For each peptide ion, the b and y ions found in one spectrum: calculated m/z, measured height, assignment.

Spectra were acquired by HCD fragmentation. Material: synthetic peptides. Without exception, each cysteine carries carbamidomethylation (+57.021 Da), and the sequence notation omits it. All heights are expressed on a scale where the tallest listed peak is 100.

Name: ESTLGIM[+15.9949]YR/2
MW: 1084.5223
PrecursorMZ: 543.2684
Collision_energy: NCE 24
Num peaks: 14
175.119 2 y1
217.082 4 b2
318.130 8 b3
338.182 7 y2
384.707 10 y6^2
431.214 2 b4
435.231 6 y7^2
478.747 1 y8^2
485.218 26 y3
598.302 16 y4
655.323 100 y5
768.407 18 y6
869.455 10 y7
956.487 1 y8

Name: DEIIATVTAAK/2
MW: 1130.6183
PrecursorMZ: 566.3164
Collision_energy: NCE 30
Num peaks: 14
147.113 7 y1
218.150 4 y2
245.077 100 b2
289.187 5 y3
358.161 42 b3
387.740 1 y8^2
390.235 11 y4
471.245 5 b4
489.303 7 y5
542.282 2 b5
590.351 23 y6
661.388 82 y7
774.472 81 y8
887.556 22 y9

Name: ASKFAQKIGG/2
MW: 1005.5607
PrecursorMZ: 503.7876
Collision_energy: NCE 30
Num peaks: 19
133.061 16 y2
159.076 19 b2
246.145 21 y3
287.171 25 b3
374.240 34 y4
381.219 14 b7^2
424.753 92 y8^2
434.240 36 b4
437.761 55 b8^2
466.272 16 b9^2
468.269 66 y9^2
502.298 26 y5
505.277 17 b5
573.336 69 y6
633.336 27 b6
720.404 100 y7
761.430 41 b7
848.499 12 y8
874.515 7 b8

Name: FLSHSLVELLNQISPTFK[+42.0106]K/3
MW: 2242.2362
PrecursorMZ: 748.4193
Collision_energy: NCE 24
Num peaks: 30
147.113 7 y1
317.218 7 y2
331.697 5 y5^2
375.213 5 y6^2
431.755 2 y7^2
457.243 2 b8^2
464.287 2 y3
485.251 2 b4
513.785 23 b9^2
552.806 8 y9^2
565.334 2 y4
570.327 13 b10^2
609.348 2 y10^2
627.348 11 b11^2
662.387 37 y5
685.367 2 b6
691.377 53 b12^2
730.411 2 y12^2
747.919 26 b13^2
749.419 100 y6
784.435 13 b7
791.435 6 b14^2
862.503 41 y7
913.478 24 b8
990.562 11 y8
1026.562 49 b9
1104.605 20 y9
1139.646 28 b10
1253.689 8 b11
1381.747 9 b12

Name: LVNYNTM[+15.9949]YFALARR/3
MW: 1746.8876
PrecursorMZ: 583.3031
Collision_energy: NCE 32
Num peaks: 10
213.160 21 b2
327.203 7 b3
448.759 1 y7^2
490.266 1 b4
522.276 1 y8^2
572.800 7 y9^2
629.822 18 y10^2
711.353 27 y11^2
768.375 100 y12^2
817.909 13 y13^2

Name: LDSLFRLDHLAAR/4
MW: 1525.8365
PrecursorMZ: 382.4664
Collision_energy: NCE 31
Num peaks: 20
175.119 31 y1
215.642 6 y4^2
246.156 15 y2
284.172 15 y5^2
317.193 100 y3
398.227 2 y7^2
404.572 4 y10^3
430.277 61 y4
433.582 17 y11^3
471.925 12 y12^3
476.278 7 y8^2
549.812 52 y9^2
567.336 14 y5
606.354 23 y10^2
641.351 4 b11^2
649.870 6 y11^2
682.363 4 y6
732.404 12 b6
795.447 3 y7
960.515 3 b8

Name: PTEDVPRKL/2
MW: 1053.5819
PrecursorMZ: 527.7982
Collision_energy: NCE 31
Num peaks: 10
199.108 30 b2
328.150 6 b3
428.748 6 y7^2
443.177 22 b4
479.272 20 y8^2
513.351 54 y4
612.419 44 y5
727.446 37 y6
856.489 77 y7
957.536 100 y8

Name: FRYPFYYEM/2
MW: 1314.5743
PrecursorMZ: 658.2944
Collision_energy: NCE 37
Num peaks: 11
150.058 65 y1
279.101 6 y2
304.177 30 b2
356.184 2 b5^2
437.716 2 b6^2
467.240 26 b3
564.293 4 b4
711.361 73 b5
874.425 100 b6
1037.488 30 b7
1166.531 16 b8

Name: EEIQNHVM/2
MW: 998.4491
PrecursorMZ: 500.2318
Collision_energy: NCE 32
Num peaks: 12
150.058 54 y1
249.127 14 y2
259.092 100 b2
314.647 8 y5^2
371.189 22 y6^2
372.177 3 b3
386.186 73 y3
500.229 92 y4
628.287 79 y5
741.371 59 y6
751.337 4 b6
870.414 6 y7

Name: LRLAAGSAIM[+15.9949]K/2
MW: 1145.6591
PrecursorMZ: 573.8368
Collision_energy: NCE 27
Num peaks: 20
147.113 32 y1
270.192 8 b2
294.148 71 y2
370.724 10 b8^2
383.277 2 b3
407.232 10 y3
427.266 12 b9^2
454.314 4 b4
478.269 4 y4
500.784 11 b10^2
525.351 5 b5
582.372 3 b6
622.323 5 y6
669.404 10 b7
693.360 5 y7
740.441 60 b8
764.397 3 y8
853.525 100 b9
877.481 11 y9
1000.561 31 b10

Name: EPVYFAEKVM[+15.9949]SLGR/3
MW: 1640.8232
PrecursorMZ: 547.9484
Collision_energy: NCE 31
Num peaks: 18
175.119 5 y1
227.103 2 b2
232.140 4 y2
339.684 1 y6^2
345.224 2 y3
403.731 23 y7^2
432.257 11 y4
468.253 18 y8^2
503.771 85 y9^2
577.305 100 y10^2
579.292 19 y5
658.837 51 y11^2
678.360 20 y6
708.371 14 y12^2
756.898 2 y13^2
806.455 8 y7
935.498 5 y8
1006.535 5 y9

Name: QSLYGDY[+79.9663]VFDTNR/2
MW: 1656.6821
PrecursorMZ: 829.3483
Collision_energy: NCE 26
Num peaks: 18
175.119 7 y1
216.098 16 b2
289.162 7 y2
329.182 29 b3
390.210 20 y3
492.245 9 b4
505.237 21 y4
583.729 8 y9^2
652.305 34 y5
665.261 50 y10^2
721.803 14 y11^2
751.373 17 y6
994.403 22 y7
1109.430 15 y8
1166.451 100 y9
1329.515 41 y10
1442.599 11 y11
1529.631 2 y12

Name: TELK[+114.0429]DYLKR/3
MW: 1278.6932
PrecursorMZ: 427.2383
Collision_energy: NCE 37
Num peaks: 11
175.119 55 y1
231.098 20 b2
290.184 8 y4^2
303.214 31 y2
347.698 4 y5^2
416.298 31 y3
468.767 11 y6^2
525.309 6 y7^2
579.361 55 y4
694.388 100 y5
936.526 20 y6